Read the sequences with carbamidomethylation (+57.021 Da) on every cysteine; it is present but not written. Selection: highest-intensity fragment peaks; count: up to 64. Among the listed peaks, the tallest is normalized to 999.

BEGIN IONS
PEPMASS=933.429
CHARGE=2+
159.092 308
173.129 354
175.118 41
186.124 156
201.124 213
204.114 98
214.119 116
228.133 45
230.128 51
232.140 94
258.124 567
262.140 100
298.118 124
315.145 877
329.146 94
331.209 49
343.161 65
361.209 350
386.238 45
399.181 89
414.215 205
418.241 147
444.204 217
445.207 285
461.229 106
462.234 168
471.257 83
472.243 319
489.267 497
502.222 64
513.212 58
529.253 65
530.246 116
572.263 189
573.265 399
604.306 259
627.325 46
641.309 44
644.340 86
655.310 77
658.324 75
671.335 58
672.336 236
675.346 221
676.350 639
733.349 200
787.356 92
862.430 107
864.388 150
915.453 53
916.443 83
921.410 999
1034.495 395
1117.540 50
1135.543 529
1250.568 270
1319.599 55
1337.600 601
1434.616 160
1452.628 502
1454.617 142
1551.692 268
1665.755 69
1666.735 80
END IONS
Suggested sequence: SINVDSDTLGMEGESVGR (0.99)
Mods: none; Monoisotopic mass: 1864.8473 Da; Bond coverage: 15 of 17; From protein: Phosphorylase b kinase regulatory subunit (LOC113507984, A0A7E5X2P8); Position in protein: 679-696; Protein's organism: Trichoplusia ni; Precursor neutral mass: 1864.843 Da
Interpreted peaks: 173.13 (a2); 175.12 (y1); 186.12 (internal NV-CO); 201.12 (b2); 214.12 (internal NV); 228.13 (internal IN); 232.14 (y2); 329.15 (internal NVD); 331.21 (y3); 418.24 (y4); 604.31 (y6); 733.35 (y7); 864.39 (y8); 921.41 (y9); 1034.50 (y10); 1117.54 (y11-H2O); 1135.54 (y11); 1250.57 (y12); 1337.60 (y13); 1434.62 (y14-H2O); 1452.63 (y14); 1551.69 (y15)

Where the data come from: Species in the dataset: Spodoptera frugiperda and Trichoplusia ni. Sample conditions: strain: High Five; material: cells; extract: tryptic peptides, high pH reversed-phase prefractionated; method: MaxQuant Andromeda peak list, HCD FTMS. The sample was digested using trypsin. Processing: isotope clusters collapsed and converted to charge 1; other peaks left as measured.